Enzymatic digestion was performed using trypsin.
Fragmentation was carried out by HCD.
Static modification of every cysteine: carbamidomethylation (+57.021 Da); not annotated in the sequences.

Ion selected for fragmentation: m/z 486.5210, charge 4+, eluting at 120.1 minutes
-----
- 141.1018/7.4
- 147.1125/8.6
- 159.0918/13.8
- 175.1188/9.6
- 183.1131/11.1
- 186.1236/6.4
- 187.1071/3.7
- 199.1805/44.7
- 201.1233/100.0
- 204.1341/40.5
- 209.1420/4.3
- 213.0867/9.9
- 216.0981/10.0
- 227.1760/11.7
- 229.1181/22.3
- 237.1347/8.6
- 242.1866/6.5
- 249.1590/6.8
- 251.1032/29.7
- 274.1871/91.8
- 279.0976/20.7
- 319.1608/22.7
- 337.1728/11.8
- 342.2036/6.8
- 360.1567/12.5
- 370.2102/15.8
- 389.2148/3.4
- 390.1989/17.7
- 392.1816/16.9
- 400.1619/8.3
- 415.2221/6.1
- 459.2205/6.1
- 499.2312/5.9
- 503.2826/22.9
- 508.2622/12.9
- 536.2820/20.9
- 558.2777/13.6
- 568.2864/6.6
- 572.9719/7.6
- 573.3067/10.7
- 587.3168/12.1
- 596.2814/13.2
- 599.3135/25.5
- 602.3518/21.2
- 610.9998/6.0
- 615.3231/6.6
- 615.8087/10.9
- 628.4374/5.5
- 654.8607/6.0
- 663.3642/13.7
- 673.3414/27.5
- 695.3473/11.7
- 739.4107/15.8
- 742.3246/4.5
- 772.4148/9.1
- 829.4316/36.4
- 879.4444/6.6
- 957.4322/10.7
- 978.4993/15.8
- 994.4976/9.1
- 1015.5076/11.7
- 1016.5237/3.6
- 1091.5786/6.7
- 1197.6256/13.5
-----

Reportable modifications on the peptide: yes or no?
Yes, the following: deamidation on N15.

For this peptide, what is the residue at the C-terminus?
Lysine, i.e. K.

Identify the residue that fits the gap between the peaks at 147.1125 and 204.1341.
Gap of 57.0216 observed, consistent with residue mass 57.0215 for glycine (G).

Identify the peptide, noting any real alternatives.
LLDYIKPDFVHVLAN(deam)GK (99%)

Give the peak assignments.
199.1805 -> a2 | 204.1341 -> y2 | 599.3135 -> y11++ | 503.2826 -> y5 | 319.1608 -> y3 | 602.3518 -> y6 | 390.1989 -> y4 | 392.1816 -> int(LDY) | 370.2102 -> y7++ | 739.4107 -> y7 | 663.3642 -> y12++ | 1197.6256 -> y11 | 596.2814 -> int(PDFVH) | 360.1567 -> int(PDF) | 695.3473 -> int(PDFVHV) | 227.1760 -> b2 | 573.3067 -> y15+++ M+1 | 147.1125 -> y1 | 572.9719 -> y15+++ | 342.2036 -> b3 | 186.1236 -> y2-H2O | 459.2205 -> int(PDFV) | 499.2312 -> int(DFVH) | 187.1071 -> y2-NH3

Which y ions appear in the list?
y1, y2, y3, y4, y5, y6, y7, y11, y12 and y15.

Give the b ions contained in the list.
b2 and b3.

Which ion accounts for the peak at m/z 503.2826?
m/z 503.2826, ion y5, the last 5 residues (LANGK), charge 1+.